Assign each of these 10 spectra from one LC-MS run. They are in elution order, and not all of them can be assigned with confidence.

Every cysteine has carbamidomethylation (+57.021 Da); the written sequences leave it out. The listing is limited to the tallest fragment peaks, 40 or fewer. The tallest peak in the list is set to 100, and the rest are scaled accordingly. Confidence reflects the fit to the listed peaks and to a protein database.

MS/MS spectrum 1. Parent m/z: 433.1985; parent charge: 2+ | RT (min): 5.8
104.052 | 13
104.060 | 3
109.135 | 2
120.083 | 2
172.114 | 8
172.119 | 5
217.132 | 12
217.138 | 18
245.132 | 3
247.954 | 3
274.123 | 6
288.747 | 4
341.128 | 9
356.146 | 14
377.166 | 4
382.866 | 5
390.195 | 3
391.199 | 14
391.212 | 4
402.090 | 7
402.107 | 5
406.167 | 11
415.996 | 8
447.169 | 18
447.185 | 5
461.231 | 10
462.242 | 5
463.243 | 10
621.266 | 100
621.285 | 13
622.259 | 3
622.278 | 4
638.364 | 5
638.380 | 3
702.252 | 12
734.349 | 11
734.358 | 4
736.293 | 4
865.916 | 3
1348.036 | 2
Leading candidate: MICAGGEK
Estimated probability: 95%
Labelled peaks:
104.052: immonium M
217.138: a(2)
245.132: b(2)
274.123: int. IC
377.166: a(3)
390.195: y(4)
461.231: y(5)
621.266: y(6)
734.349: y(7)

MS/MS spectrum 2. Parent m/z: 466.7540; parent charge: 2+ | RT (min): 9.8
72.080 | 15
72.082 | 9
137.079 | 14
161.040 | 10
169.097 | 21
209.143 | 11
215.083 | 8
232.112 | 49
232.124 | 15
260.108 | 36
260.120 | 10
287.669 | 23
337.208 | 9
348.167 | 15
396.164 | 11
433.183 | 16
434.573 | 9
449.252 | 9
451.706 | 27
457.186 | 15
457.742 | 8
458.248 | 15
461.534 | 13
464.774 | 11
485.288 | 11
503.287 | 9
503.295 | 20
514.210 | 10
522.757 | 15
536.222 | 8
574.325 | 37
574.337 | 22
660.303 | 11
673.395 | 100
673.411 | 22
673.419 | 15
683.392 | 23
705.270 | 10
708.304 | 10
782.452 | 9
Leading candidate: unassigned

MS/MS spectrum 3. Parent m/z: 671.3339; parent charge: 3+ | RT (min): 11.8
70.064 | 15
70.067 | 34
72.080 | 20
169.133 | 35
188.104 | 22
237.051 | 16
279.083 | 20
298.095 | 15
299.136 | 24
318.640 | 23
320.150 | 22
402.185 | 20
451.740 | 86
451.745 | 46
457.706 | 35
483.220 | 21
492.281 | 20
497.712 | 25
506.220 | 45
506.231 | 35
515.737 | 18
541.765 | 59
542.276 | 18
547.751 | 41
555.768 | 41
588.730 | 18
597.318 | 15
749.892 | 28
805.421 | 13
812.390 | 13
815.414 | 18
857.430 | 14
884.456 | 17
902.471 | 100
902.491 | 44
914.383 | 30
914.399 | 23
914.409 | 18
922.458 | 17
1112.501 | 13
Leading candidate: (+26)-SGQSEDRQPVPGQQMTLK
Estimated probability: 30%
Not ruled out: anything else [70%]
Labelled peaks:
70.064: immonium P
72.080: immonium V
299.136: b(3)
451.740: y(8)++
457.706: b(8)++
492.281: y(4)
497.712: b(9)-NH3++
506.231: b(9)++
555.768: b(10)++
805.421: y(7)
857.430: y(15)++
884.456: y(8)-H2O
902.471: y(8)
914.399: b(8)

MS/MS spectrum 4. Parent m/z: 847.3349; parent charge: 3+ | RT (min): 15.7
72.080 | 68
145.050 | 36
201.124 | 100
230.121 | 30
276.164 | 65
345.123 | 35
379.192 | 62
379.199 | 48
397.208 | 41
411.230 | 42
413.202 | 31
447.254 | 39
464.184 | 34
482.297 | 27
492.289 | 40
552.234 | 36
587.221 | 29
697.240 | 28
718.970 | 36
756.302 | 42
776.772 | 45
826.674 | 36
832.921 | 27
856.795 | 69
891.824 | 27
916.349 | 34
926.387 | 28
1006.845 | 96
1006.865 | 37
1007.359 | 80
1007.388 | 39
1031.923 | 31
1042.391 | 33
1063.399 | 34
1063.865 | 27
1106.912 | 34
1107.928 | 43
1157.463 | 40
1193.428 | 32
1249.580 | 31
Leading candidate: EVVSLTEACCAEGADPDCYDTR and a sodium ion in place of a proton (+21.982 Da), position not fixed by the fragments
Estimated probability: 40%
Not ruled out: anything else [60%]
Labelled peaks:
72.080: immonium V
201.124: a(2)
276.164: y(2)
397.208: b(4)-H2O
1006.865: y(17)++
1007.359: y(17)++ isotope
1063.399: y(18)++
1106.912: y(19)++

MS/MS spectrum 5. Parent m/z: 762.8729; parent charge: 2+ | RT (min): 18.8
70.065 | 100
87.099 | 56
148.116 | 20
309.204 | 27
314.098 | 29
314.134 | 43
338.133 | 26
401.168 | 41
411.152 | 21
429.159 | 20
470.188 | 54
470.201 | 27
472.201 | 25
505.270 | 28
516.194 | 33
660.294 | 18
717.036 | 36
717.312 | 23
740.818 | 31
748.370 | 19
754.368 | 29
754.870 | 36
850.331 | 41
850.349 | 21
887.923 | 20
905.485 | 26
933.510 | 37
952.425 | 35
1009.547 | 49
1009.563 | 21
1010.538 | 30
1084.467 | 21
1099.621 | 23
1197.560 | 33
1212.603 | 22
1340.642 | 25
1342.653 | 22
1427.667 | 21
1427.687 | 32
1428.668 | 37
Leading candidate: PSEDSPPLEMLGPR
Estimated probability: 70%
Not ruled out: anything else [30%]
Labelled peaks:
70.065: immonium P
314.134: b(3)
401.168: a(4)
411.152: b(4)-H2O
429.159: b(4)
505.270: y(9)++
516.194: b(5)
754.368: precursor-NH3++
754.870: precursor-NH3++ isotope
952.425: b(9)
1009.547: y(9)
1340.642: y(12)
1427.687: y(13)

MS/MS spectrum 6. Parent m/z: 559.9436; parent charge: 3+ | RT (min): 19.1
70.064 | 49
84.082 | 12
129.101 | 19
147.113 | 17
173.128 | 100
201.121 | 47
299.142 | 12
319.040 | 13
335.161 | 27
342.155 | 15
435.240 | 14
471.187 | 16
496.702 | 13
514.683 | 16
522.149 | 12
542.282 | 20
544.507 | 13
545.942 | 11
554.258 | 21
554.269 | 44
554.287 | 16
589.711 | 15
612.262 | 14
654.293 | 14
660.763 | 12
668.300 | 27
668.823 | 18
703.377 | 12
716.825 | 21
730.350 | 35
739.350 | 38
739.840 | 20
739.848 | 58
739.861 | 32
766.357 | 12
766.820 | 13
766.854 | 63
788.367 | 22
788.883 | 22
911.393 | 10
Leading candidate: unknown

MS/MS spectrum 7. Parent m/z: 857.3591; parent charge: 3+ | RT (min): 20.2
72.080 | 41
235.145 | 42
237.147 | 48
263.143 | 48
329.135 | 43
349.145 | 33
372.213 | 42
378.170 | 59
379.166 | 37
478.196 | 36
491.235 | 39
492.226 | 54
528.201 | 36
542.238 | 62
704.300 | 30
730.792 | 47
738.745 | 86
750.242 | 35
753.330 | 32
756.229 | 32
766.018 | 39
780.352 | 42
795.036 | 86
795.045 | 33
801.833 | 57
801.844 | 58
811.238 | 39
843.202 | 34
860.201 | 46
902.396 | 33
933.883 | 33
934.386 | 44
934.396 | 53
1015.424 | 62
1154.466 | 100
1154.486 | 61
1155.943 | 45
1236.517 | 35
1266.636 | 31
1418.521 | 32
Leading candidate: VYDYYETDEFAIAEYNAPCSK plus a sodium ion in place of a proton (+21.982 Da), site not determined
Estimated probability: 30%
Not ruled out: anything else [70%]
Labelled peaks:
72.080: immonium V
235.145: a(2)
263.143: b(2)
378.170: b(3)
478.196: int. AEYN
491.235: y(4)
704.300: b(5)
933.883: y(16)++
934.386: b(7)
1015.424: y(17)++
1154.466: y(19)++
1418.521: b(11)

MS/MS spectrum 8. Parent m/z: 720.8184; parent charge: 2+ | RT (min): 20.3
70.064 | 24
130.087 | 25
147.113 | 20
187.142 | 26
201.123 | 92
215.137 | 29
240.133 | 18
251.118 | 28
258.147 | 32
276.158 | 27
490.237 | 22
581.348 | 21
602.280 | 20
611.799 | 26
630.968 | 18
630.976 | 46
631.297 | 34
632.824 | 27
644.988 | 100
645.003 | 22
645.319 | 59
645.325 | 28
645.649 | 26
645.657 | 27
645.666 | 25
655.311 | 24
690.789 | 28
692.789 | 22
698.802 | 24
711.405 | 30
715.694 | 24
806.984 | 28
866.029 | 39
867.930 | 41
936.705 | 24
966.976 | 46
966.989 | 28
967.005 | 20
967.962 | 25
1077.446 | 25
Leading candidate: no peptide assigned

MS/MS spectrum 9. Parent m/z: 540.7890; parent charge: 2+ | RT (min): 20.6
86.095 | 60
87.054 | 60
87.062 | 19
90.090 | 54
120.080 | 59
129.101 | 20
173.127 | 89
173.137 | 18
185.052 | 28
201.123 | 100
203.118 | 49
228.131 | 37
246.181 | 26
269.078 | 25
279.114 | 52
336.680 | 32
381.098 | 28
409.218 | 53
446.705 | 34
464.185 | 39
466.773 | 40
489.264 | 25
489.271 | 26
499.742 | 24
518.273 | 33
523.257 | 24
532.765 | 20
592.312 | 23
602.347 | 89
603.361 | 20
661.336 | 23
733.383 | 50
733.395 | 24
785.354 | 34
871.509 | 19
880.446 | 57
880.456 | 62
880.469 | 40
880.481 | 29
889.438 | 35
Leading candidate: SLFMLNEVK
Estimated probability: 99%
Labelled peaks:
86.095: immonium L/I
87.054: immonium N
120.080: immonium F
129.101: y(1)-H2O
173.127: a(2)
201.123: b(2)
246.181: y(2)
489.264: y(4)
592.312: b(5)
602.347: y(5)
733.395: y(6)
880.456: y(7)

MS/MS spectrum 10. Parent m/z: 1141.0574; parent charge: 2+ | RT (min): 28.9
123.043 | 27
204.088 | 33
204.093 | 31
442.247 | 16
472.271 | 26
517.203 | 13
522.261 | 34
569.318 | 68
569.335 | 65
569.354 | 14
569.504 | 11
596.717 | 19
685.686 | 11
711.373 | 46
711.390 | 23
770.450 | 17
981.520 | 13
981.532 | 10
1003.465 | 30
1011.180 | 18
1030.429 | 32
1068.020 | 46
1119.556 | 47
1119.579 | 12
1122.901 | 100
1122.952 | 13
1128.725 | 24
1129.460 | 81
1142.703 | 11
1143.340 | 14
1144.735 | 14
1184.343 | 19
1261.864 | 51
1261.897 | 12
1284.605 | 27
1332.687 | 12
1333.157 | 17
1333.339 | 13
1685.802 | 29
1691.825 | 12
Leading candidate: GTEAAGAMFLEAIPMSIPPEVK, carrying a sodium ion in place of a proton (+21.982 Da) at an undetermined site
Estimated probability: 40%
Not ruled out: anything else [60%]
Labelled peaks:
472.271: y(4)
569.335: y(5)
1284.605: b(13)
1332.687: y(12)

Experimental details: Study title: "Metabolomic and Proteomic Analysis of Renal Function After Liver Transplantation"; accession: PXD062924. Sample species: Homo sapiens. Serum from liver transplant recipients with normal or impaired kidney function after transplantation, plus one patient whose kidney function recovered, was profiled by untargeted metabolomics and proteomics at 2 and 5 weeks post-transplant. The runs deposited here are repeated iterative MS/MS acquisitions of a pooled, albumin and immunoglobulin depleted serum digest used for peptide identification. The peptides come from proteins digested with trypsin. The spectra were recorded with CID fragmentation.